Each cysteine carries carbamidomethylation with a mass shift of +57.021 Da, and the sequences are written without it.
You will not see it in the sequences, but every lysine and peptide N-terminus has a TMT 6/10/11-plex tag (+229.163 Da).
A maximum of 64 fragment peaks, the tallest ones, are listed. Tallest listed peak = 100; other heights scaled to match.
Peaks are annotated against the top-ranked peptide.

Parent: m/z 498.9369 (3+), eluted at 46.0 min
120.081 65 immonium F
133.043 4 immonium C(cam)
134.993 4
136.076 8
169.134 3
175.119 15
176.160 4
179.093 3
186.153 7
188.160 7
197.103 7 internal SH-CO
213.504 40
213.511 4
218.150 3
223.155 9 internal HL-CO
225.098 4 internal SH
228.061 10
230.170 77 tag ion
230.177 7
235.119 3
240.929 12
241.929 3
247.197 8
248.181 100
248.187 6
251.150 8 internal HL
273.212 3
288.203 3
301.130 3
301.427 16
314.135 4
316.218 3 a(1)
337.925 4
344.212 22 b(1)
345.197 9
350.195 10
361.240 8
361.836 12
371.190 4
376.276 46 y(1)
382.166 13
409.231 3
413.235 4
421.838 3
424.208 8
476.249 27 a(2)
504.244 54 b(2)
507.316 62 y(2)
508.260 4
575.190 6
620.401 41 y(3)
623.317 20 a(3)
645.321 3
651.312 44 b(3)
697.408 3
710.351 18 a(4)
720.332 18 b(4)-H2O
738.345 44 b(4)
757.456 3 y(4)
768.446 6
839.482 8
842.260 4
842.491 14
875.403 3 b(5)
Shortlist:
- NCFSHLMK	confident, 99%
Mods: only the fixed ones
Precursor mass error: -0.0 ppm
Matched intensity: 59%
Backbone bonds with an ion: 7 of 7
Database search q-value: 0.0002
Source protein: Mannose-6-phosphate isomerase (Mpi, Q924M7)
Position in protein: 196-203
Neutral mass: 1493.789 Da

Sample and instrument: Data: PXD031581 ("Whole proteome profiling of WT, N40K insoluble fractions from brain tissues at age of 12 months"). Sample source (organism): Mus musculus. Conditions of this sample: run type: fraction series; material: hippocampus; time: 12 months of age; extract: RIPA-insoluble fraction (8 M urea, 2% SDS); tmt mix: wild type and N40K transgenic; fraction: 25. Enzymatic digestion was performed using trypsin. MS2 spectra: HCD, acquired on Q Exactive HF.